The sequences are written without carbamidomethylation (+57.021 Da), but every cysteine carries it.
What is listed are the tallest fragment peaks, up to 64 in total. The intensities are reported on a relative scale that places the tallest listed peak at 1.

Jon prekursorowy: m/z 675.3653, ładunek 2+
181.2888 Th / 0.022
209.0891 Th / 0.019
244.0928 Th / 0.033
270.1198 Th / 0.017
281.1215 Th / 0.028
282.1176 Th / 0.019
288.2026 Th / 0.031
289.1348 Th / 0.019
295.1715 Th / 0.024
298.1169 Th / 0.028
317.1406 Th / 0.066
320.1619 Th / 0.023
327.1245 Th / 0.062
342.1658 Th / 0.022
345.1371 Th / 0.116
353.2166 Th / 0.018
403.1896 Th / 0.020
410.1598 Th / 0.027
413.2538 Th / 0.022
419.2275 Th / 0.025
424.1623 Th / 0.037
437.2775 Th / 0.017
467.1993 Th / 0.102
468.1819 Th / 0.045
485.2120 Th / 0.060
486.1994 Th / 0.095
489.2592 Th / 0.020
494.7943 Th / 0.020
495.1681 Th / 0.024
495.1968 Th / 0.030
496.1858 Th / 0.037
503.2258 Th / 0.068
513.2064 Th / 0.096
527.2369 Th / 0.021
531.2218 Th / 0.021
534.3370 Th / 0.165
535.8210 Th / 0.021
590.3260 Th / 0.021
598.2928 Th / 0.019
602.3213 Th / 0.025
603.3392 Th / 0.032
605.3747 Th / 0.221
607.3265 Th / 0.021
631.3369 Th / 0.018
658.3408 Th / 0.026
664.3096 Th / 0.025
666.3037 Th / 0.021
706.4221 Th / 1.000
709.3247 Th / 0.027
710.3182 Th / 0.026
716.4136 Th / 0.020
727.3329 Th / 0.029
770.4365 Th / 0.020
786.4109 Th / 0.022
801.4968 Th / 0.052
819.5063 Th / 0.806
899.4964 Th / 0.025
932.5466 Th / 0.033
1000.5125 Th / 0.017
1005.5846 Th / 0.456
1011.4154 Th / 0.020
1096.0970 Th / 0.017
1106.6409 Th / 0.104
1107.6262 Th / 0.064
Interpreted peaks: b2 (244.0928), y2 (288.2026), a3 (317.1406), TAF internal (320.1619), b3-H2O (327.1245), b3 (345.1371), TAFV internal (419.2275), a4 (503.2258), b4-H2O (513.2064), b4 (531.2218), y4 (534.3370), y10-NH3 2+ (602.3213), y5 (605.3747), y6 (706.4221), b6-H2O (727.3329), y7-H2O (801.4968), y7 (819.5063), y8 (1005.5846), y9 (1106.6409)
Best match: ENTWLTAFVLR
Conf.: secure
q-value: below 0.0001
Precursor neutral mass: 1348.716 Da

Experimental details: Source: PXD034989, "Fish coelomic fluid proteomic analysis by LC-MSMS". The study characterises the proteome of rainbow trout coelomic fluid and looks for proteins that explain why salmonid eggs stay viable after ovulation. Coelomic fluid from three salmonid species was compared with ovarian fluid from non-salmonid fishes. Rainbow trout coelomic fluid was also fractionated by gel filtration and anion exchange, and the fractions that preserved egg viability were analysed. The proteins underwent trypsin digestion. Measured on timsTOF Pro.